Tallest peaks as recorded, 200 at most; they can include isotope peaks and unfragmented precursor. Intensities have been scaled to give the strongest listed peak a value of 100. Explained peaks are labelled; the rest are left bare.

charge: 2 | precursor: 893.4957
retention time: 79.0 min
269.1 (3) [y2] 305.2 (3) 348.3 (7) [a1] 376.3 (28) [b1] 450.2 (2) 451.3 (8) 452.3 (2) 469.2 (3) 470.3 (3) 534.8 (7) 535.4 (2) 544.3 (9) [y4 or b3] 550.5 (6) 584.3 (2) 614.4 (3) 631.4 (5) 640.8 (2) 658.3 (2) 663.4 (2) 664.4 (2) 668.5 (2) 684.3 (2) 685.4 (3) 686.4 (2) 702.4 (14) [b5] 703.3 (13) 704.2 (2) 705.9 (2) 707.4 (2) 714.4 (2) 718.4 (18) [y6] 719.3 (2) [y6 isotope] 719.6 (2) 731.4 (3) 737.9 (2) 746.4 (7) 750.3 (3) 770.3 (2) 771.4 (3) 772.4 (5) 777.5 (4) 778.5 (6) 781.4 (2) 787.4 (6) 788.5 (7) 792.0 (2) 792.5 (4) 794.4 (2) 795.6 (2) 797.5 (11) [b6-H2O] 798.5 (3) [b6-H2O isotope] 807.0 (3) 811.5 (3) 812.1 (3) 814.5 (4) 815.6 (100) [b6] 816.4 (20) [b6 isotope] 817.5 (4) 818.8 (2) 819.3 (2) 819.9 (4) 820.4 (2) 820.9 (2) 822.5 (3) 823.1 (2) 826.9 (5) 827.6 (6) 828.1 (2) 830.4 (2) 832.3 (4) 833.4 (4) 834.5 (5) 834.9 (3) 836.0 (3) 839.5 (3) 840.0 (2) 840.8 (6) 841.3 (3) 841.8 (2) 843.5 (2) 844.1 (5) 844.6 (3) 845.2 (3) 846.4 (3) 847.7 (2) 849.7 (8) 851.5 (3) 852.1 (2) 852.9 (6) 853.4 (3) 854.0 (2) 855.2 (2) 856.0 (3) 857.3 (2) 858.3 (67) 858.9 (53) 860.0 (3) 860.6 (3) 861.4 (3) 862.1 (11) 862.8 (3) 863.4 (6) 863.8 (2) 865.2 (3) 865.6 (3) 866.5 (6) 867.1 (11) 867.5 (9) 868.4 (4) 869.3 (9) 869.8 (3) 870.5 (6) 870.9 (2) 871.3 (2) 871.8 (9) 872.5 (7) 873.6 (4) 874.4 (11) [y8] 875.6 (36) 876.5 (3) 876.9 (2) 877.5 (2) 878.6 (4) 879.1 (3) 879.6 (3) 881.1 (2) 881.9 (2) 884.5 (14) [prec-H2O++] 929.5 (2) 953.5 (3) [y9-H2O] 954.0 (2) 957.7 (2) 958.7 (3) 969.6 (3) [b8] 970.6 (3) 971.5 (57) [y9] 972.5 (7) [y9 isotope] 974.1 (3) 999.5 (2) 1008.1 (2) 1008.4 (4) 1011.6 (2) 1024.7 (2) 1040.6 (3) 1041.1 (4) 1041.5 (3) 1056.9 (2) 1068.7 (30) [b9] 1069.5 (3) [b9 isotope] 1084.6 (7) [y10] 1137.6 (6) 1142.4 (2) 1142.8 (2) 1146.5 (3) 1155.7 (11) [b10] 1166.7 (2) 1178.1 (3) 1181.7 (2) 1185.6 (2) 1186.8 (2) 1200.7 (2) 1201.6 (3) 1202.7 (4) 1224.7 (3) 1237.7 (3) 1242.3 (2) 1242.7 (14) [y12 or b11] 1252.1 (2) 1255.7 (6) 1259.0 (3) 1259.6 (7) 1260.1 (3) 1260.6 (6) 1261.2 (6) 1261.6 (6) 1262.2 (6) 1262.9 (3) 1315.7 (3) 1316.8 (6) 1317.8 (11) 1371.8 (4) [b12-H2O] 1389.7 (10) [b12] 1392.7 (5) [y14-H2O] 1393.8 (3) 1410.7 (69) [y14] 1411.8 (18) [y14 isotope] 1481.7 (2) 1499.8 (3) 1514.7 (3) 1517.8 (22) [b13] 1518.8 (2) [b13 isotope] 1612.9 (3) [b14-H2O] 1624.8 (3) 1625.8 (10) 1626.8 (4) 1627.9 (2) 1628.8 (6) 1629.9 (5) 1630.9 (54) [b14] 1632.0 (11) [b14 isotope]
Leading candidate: [+304.2071]-APAGTLPGVSSFQLH
Conf.: confident, 99%
Modified residues: a TMTpro tag on the N-terminus
Elemental formula: C75[13C]7H129N19[15N]2O23
Backbone bonds with an ion: 10 of 14
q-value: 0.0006
Measured neutral mass: 1784.977 Da
Stretches of unproven order: P2-T5, S11-F12

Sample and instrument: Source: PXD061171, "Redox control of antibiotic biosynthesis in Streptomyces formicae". The sample was sourced from Streptomyces formicae. For digestion, trypsin was used. Fragment spectra were generated by CID and measured on Orbitrap Eclipse. Fragment tolerance: 0.5 m/z.